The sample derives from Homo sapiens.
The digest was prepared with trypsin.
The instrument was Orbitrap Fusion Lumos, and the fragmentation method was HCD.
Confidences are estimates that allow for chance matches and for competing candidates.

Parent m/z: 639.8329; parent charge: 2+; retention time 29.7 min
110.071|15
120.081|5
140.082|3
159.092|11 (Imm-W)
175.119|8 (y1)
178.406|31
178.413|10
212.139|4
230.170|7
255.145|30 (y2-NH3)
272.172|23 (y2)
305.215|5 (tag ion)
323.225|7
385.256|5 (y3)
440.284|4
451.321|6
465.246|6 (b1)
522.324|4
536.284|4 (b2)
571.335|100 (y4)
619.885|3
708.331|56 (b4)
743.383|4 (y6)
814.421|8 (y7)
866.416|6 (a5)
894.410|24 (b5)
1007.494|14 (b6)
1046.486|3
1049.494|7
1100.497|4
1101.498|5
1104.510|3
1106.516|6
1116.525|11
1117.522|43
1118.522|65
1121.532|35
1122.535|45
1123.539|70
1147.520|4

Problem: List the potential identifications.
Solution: [TMTpro]-C[Carbamidomethyl]AGDWLPR [almost certain]

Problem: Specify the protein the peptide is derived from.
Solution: Alpha-1,3/1,6-mannosyltransferase ALG2 (ALG2, Q9H553), residues 70 to 77.

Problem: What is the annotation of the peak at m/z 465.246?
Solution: Identity of m/z 465.246: b1 - the first residue (C), charge 1+.

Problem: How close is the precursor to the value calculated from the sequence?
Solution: By calculation the m/z is 639.8328, which means an error of +0.1 ppm.